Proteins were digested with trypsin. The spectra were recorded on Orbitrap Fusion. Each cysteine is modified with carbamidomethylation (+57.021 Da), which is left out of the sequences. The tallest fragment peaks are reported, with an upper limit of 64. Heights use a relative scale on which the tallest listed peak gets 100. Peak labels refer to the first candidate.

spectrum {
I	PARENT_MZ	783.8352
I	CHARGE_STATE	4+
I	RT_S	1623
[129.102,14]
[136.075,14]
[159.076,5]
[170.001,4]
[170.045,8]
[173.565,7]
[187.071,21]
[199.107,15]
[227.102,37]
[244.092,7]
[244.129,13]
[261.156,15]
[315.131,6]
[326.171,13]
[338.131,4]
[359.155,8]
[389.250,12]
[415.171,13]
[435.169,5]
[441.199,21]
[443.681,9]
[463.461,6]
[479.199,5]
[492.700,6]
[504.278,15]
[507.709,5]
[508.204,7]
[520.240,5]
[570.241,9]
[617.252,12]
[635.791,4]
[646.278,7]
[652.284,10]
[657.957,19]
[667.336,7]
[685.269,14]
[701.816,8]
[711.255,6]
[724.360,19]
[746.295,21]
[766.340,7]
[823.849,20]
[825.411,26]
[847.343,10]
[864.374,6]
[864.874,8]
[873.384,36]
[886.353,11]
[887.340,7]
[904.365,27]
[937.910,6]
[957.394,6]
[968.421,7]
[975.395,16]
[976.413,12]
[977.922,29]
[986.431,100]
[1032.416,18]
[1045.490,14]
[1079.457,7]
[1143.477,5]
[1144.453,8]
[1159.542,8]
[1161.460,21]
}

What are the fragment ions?
129.102 → y(1)-H2O
136.075 → Imm-Y
159.076 → int TG
187.071 → int GE
227.102 → b(2)-NH3
244.092 → int NE
244.129 → b(2)
261.156 → y(2)
315.131 → int GAGE
326.171 → int PEV
359.155 → b(3)
389.250 → y(3)
415.171 → b(8)-H2O(2+)
441.199 → int PEVD
443.681 → b(9)-H2O(2+)
479.199 → b(10)-H2O(2+)
504.278 → y(4)
507.709 → b(11)-H2O(2+)
508.204 → b(11)-NH3(2+)
570.241 → int PEVDE
617.252 → b(6)
635.791 → y(11)-NH3(2+)
657.957 → y(17)(3+)
667.336 → y(5)
685.269 → int PEVDED
701.816 → y(12)(2+)
724.360 → y(6)
746.295 → b(7)
766.340 → y(13)(2+)
823.849 → y(14)(2+)
825.411 → y(7)
847.343 → b(8)
864.374 → y(15)-H2O(2+)
864.874 → y(15)-NH3(2+)
873.384 → y(15)(2+)
886.353 → b(9)-H2O
887.340 → b(9)-NH3
904.365 → b(9)
937.910 → y(16)(2+)
957.394 → b(10)-H2O
975.395 → b(10)
977.922 → y(17)-NH3(2+)
986.431 → y(17)(2+)
1032.416 → b(11)
1045.490 → y(9)
1079.457 → y(19)(2+)
1159.542 → y(10)
1161.460 → b(12)

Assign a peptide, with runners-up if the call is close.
{"KDDSGNETGAGEPEVDEDQNGYTGYDKNK": "firm, 99%"}

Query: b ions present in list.
b2, b3, b6, b7, b8, b9, b10, b11 and b12.

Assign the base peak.
The peak at m/z 986.431 is assigned to y(17)(2+), which represents the last 17 residues (PEVDEDQNGYTGYDKNK), charge 2+.